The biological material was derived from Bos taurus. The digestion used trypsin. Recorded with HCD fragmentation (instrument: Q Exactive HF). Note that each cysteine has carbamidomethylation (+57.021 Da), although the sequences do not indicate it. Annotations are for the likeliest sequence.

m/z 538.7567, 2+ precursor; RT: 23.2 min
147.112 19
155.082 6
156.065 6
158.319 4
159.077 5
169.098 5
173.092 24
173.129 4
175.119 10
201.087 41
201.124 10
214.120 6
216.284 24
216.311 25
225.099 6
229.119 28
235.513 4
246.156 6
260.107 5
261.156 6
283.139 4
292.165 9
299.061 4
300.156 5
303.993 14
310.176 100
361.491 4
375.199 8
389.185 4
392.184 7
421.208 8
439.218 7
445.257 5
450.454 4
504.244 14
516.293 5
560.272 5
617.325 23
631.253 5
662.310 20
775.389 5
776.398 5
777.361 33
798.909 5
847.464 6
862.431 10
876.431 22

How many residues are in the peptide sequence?
It has 9 residues.

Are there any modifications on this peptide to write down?
No modifications to list.

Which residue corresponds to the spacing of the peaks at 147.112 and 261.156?
With a residue mass of 114.043, asparagine (N) matches the gap of 114.044.

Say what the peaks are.
y1 at 147.112; y2 at 261.156; y3 at 375.199; y4 at 504.244; y5 at 617.325; y6 at 777.361; y6++ at 389.185; y7 at 876.431; b2 at 201.087; b3 at 300.156; a2 at 173.092

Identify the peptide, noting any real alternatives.
AEVCIENNK
How sure: confident

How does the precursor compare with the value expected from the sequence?
Theory gives m/z 538.7557; the error is then +1.9 ppm.

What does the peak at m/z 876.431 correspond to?
The signal at m/z 876.431 corresponds to y7, namely the last 7 residues (VCIENNK), charge 1+.

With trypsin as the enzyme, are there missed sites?
None.

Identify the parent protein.
Filamin B (FLNB, E1BKX7), residues 1178 to 1186.